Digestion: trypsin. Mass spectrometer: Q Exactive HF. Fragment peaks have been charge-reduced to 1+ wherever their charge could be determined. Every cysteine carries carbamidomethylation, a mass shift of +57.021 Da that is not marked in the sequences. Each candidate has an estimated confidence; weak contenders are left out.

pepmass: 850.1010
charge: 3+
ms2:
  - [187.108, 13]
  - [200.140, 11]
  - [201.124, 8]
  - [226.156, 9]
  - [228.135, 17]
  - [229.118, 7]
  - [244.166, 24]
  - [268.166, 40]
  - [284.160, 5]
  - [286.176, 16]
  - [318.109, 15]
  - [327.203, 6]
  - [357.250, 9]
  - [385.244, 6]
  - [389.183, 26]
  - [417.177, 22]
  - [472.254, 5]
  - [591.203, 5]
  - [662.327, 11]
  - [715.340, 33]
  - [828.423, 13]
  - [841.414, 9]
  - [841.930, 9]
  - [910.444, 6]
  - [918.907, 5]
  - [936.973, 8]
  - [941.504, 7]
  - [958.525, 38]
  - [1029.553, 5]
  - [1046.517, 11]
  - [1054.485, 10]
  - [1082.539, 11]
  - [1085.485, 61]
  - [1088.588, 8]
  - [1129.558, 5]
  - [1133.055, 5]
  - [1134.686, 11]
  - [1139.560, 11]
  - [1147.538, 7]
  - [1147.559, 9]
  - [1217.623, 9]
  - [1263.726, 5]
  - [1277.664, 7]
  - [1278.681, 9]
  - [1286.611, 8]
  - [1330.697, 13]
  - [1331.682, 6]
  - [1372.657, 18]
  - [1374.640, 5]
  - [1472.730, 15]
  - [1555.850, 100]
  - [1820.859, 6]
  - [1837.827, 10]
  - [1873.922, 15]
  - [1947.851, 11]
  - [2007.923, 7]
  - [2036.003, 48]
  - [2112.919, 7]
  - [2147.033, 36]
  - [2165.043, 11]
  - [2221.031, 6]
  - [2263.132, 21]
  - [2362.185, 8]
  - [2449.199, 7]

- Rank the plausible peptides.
  VSVVQYSDDPKLEFLLNEHSTK
Confidence: 99%

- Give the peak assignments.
  b2 = 187.108, internal VQ-CO = 200.140, internal PK = 226.156, internal VQ = 228.135, b3-H2O = 268.166, b3 = 286.176, internal VVQ = 327.203, a4 = 357.250, b4 = 385.244, y4 = 472.254, y6 = 715.340, y7 = 828.423, y16++ = 936.973, y8 = 941.504, y18++ = 1082.539, y9 = 1088.588, y10 = 1217.623, y11 = 1330.697, b12 = 1331.682, y13 = 1555.850, y17 = 2036.003, y18-NH3 = 2147.033, y19 = 2263.132, y20 = 2362.185, y21 = 2449.199

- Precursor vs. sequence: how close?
  The mass error is -1.8 ppm, as the calculated m/z is 850.1025.

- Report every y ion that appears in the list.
  y4, y6, y7, y8, y9, y10, y11, y13, y16, y17, y18, y19, y20 and y21.